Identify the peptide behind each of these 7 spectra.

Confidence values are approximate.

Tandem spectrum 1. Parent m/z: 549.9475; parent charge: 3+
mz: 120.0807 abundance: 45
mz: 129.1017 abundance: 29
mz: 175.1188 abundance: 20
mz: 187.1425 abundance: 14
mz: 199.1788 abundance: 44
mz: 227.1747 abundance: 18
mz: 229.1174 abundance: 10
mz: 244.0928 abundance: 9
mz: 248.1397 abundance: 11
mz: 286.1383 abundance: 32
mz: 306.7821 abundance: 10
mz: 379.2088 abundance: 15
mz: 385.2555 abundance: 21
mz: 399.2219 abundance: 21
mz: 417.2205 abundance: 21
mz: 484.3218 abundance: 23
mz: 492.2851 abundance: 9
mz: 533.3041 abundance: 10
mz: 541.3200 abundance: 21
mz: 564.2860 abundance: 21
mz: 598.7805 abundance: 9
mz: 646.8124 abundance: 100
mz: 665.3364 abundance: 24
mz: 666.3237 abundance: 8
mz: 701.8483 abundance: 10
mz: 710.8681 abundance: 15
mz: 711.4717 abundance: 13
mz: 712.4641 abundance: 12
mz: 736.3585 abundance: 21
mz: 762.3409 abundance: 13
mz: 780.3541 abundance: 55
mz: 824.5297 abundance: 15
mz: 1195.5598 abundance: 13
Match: IGDLINEIDTFQNR
Chance of being right: 99%
Other possibilities: nothing close
Precursor error: -3.5 ppm
Protein: Alpha-catenin-like protein hmp-1 (hmp-1, P90947)
Measured neutral mass: 1646.821 Da
Residues the ladder does not order: I1-D3, I5-I8, Q12-N13
Interpreted peaks: 120.0807 (imm(F)), 175.1188 (y1), 286.1383 (b3), 399.2219 (b4), 417.2205 (y3), 564.2860 (y4), 665.3364 (y5), 762.3409 (y6-H2O), 780.3541 (y6)

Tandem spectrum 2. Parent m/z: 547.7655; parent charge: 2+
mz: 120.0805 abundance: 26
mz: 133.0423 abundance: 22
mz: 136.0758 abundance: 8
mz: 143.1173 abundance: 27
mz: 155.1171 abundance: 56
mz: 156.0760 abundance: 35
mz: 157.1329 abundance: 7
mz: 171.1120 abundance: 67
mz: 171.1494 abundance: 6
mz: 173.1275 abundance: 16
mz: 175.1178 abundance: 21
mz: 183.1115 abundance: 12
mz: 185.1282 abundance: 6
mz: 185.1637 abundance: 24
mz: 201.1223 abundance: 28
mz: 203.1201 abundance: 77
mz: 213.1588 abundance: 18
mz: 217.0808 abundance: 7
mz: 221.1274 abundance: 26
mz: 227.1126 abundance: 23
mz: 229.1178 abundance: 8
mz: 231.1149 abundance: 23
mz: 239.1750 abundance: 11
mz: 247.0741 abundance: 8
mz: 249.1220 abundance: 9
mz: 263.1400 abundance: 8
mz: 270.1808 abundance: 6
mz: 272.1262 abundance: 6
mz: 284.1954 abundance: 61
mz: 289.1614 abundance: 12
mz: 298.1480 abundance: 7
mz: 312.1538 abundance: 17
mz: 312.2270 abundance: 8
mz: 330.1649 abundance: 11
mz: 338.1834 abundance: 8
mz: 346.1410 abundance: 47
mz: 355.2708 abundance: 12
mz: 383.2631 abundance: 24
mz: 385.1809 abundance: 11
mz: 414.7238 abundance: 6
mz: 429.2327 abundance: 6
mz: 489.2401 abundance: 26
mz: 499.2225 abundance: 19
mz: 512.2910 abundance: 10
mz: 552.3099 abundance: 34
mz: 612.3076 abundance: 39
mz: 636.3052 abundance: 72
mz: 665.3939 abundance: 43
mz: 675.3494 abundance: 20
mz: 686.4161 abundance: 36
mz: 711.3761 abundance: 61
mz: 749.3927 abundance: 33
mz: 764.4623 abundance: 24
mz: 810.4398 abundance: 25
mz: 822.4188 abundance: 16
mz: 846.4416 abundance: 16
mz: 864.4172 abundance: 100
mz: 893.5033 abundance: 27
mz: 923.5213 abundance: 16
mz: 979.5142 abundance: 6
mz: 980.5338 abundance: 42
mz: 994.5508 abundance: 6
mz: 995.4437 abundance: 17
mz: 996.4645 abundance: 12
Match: VMDIFAENR
Chance of being right: 90%
Other possibilities: nothing close
Precursor error: -5.6 ppm
Protein: Serine/threonine-protein phosphatase 2A regulatory subunit rsa-1 (rsa-1, O02217)
Measured neutral mass: 1093.516 Da
Residues the ladder does not order: A6-E7
Interpreted peaks: 120.0805 (imm(F)), 175.1178 (y1), 203.1201 (a2), 231.1149 (b2), 289.1614 (y2), 346.1410 (b3), 489.2401 (y4), 636.3052 (y5), 749.3927 (y6), 864.4172 (y7), 995.4437 (y8)

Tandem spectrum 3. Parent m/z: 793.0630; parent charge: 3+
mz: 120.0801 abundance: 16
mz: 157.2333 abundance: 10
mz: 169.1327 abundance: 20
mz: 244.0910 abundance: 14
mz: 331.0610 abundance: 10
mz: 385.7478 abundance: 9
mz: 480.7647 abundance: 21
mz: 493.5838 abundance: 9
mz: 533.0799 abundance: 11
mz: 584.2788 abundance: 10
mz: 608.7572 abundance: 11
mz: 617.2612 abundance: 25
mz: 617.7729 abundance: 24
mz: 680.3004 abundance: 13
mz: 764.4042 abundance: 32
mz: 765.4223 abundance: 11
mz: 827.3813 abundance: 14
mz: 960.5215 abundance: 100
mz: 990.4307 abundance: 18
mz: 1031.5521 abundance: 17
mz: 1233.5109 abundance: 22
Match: SINHNNFYNELAPVFQLNSR
Chance of being right: 90%
Other possibilities: nothing close
Precursor error: +2.6 ppm
Protein: DnaJ homolog subfamily C member 2 (dnj-11, Q94216)
Measured neutral mass: 2376.167 Da
Residues the ladder does not order: S1-N6, N9-E10, P13-V14, F15-R20
Interpreted peaks: 120.0801 (imm(F)), 244.0910 (int NE), 480.7647 (y8^2), 608.7572 (b10-NH3^2), 617.2612 (b10^2), 680.3004 (b6), 764.4042 (y6), 827.3813 (b7), 960.5215 (y8), 990.4307 (b8), 1031.5521 (y9), 1233.5109 (b10)

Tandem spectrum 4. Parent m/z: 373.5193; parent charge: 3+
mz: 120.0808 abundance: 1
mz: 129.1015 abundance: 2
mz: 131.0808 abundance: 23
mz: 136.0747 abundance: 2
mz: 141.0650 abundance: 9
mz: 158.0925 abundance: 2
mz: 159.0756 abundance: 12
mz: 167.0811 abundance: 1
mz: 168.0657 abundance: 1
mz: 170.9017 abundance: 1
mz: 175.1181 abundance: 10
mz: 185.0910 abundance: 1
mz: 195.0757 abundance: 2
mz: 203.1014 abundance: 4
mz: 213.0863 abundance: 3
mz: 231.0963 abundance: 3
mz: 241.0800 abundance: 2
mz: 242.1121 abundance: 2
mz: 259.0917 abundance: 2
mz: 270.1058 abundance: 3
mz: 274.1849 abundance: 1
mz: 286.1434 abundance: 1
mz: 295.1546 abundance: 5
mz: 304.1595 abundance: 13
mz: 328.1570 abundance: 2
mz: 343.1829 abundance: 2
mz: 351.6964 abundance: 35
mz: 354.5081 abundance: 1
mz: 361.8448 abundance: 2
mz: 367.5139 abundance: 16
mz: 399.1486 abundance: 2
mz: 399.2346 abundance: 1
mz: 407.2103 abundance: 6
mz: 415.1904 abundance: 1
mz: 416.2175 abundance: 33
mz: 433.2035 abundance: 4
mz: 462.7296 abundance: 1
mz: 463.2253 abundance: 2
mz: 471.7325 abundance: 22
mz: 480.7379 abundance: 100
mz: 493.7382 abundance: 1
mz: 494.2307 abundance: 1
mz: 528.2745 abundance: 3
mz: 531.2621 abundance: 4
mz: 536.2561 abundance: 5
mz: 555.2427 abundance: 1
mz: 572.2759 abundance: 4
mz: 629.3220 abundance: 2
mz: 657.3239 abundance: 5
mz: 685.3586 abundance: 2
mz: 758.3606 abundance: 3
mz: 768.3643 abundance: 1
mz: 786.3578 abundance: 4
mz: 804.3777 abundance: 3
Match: GTEEIREER
Chance of being right: 99%
Other possibilities: nothing close
Precursor error: -0.3 ppm
Protein: Protein simr-1 (simr-1, O01477)
Measured neutral mass: 1117.536 Da
Residues the ladder does not order: none
Interpreted peaks: 131.0808 (a2), 141.0650 (b2-H2O), 158.0925 (y1-NH3), 159.0756 (b2), 175.1181 (y1), 203.1014 (int TE-CO), 213.0863 (int TE-H2O), 231.0963 (int TE), 241.0800 (int EE-H2O), 259.0917 (int EE), 270.1058 (b3-H2O), 295.1546 (y4^2), 304.1595 (y2), 343.1829 (y5-NH3^2), 351.6964 (y5^2), 354.5081 (y8^3), 367.5139 (precursor-H2O^3), 399.1486 (b4-H2O), 399.2346 (int EIR), 407.2103 (y6-H2O^2), 415.1904 (y3-H2O), 416.2175 (y6^2), 433.2035 (y3), 471.7325 (y7-H2O^2), 480.7379 (y7^2), 528.2745 (int EEIR), 531.2621 (y8^2), 572.2759 (y4-NH3), 685.3586 (y5-NH3)

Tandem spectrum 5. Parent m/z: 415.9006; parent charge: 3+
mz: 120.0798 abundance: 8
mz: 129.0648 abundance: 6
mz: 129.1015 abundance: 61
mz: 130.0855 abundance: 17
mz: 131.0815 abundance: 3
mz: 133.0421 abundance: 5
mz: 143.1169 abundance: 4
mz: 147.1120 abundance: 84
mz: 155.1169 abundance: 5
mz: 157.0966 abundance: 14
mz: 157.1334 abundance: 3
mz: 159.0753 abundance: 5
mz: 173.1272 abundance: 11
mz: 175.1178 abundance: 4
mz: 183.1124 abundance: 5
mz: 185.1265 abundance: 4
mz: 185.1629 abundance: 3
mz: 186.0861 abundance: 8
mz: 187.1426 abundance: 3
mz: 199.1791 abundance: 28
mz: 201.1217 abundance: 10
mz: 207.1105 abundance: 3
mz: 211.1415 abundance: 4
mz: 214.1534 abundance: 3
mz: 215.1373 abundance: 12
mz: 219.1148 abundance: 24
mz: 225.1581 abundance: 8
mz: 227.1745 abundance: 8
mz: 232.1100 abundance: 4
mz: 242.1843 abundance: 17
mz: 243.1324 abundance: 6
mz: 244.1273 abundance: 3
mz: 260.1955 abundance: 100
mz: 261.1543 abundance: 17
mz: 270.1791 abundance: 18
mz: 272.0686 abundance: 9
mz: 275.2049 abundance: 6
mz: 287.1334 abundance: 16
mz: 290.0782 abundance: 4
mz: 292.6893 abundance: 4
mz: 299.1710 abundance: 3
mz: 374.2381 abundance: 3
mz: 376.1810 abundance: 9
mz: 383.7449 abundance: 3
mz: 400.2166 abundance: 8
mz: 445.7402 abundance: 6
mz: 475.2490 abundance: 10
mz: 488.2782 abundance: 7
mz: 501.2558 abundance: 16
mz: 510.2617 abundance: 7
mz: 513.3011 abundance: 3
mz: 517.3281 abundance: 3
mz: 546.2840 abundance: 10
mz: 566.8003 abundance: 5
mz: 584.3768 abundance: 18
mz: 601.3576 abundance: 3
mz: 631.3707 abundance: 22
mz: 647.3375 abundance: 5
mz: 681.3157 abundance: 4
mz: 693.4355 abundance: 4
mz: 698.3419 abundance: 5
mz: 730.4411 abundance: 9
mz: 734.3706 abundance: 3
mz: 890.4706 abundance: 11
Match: LLEC(+57.02)VNELKK
Chance of being right: 99%
Other possibilities: nothing close
Precursor error: +0.1 ppm
Protein: Structural maintenance of chromosomes protein 3 (smc-3, B2FDA8)
Measured neutral mass: 1244.680 Da
Residues the ladder does not order: E7-L8
Interpreted peaks: 129.1015 (y1-H2O), 130.0855 (y1-NH3), 133.0421 (imm(C(cam))), 147.1120 (y1), 199.1791 (a2), 227.1745 (b2), 275.2049 (y2), 445.7402 (y7^2), 501.2558 (y8-H2O^2), 510.2617 (y8^2), 517.3281 (y4), 566.8003 (y9^2), 631.3707 (y5), 730.4411 (y6), 890.4706 (y7)

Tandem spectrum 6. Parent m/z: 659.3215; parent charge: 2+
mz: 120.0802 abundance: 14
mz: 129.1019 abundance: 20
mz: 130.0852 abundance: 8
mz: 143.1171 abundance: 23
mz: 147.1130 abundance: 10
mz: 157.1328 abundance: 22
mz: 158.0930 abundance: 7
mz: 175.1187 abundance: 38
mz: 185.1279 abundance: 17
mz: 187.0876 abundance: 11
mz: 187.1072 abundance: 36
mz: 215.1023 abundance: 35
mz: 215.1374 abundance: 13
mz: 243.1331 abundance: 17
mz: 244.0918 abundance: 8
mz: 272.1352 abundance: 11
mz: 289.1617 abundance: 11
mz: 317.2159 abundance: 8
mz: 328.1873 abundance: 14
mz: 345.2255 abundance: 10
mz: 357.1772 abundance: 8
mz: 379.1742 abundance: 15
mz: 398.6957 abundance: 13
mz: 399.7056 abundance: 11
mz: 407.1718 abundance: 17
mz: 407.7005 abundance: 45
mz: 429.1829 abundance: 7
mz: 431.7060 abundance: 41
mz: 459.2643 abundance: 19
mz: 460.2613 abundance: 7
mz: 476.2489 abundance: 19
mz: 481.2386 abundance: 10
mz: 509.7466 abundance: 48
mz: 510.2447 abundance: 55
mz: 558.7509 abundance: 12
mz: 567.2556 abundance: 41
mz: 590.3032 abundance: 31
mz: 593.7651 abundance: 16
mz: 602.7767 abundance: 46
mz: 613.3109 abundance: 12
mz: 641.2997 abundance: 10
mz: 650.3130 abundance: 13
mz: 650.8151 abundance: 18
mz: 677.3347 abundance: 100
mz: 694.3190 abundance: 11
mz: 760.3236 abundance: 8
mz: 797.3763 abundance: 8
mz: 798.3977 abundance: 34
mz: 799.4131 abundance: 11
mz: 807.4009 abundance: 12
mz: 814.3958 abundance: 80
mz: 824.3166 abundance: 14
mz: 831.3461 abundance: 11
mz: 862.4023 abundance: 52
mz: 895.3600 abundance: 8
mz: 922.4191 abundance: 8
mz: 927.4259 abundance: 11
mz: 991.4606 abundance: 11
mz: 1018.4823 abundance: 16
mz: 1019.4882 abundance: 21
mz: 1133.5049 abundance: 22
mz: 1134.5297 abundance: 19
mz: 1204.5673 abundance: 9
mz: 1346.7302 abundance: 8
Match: LADGFHSMGINR
Chance of being right: 99%
Other possibilities: nothing close
Precursor error: -0.8 ppm
Protein: UDP-Glucose Glycoprotein glucosylTransferase (uggt-1, Q9GPA0)
Measured neutral mass: 1316.628 Da
Residues the ladder does not order: G9-I10
Interpreted peaks: 120.0802 (imm(F)), 157.1328 (a2), 158.0930 (y1-NH3), 175.1187 (y1), 185.1279 (b2), 244.0918 (int ADG), 272.1352 (y2-NH3), 289.1617 (y2), 357.1772 (b4), 398.6957 (y7-H2O^2), 407.7005 (y7^2), 429.1829 (int GFHS), 459.2643 (y4), 481.2386 (y8^2), 509.7466 (y9^2), 510.2447 (y9^2 M+1), 558.7509 (y10-NH3^2), 567.2556 (y10^2), 590.3032 (y5), 593.7651 (y11-H2O^2), 602.7767 (y11^2), 641.2997 (b6), 650.3130 (precursor-H2O^2), 650.8151 (precursor-NH3^2), 677.3347 (y6), 797.3763 (y7-NH3), 814.3958 (y7), 1018.4823 (y9), 1133.5049 (y10)

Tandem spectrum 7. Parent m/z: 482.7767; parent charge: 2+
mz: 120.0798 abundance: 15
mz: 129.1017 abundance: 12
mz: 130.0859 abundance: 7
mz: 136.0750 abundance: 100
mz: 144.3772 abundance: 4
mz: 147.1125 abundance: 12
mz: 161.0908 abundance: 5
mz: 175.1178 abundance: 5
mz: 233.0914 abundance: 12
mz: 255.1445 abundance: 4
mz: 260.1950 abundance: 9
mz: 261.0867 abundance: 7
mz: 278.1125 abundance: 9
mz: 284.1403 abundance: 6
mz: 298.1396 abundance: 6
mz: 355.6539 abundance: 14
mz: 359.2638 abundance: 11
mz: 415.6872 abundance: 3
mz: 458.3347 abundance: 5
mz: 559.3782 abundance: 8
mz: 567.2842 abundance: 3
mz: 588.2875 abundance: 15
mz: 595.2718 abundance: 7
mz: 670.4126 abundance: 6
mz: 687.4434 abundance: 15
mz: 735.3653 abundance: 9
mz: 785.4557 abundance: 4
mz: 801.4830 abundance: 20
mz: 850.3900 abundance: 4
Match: YNQTVVLK
Chance of being right: 99%
Other possibilities: nothing close
Precursor error: -0.1 ppm
Protein: Probable cleavage and polyadenylation specificity factor subunit 2 (cpsf-2, O17403)
Measured neutral mass: 963.539 Da
Residues the ladder does not order: none
Interpreted peaks: 129.1017 (y1-H2O), 130.0859 (y1-NH3), 136.0750 (imm(Y)), 147.1125 (y1), 260.1950 (y2), 261.0867 (b2-NH3), 278.1125 (b2), 359.2638 (y3), 458.3347 (y4), 559.3782 (y5), 588.2875 (b5-H2O), 670.4126 (y6-NH3), 687.4434 (y6), 801.4830 (y7)

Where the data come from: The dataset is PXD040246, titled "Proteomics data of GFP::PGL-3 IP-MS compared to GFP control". The sample originates from Caenorhabditis elegans. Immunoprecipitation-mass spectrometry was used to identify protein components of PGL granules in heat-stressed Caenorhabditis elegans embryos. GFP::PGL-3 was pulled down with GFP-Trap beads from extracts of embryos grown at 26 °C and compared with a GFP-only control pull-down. Recorded for this sample: material: embryos; treatment: heat stress (26 °C); extract: GFP-Trap immunoprecipitation. The protease used was trypsin. Note that the data were acquired on Orbitrap Exploris 480 with HCD fragmentation.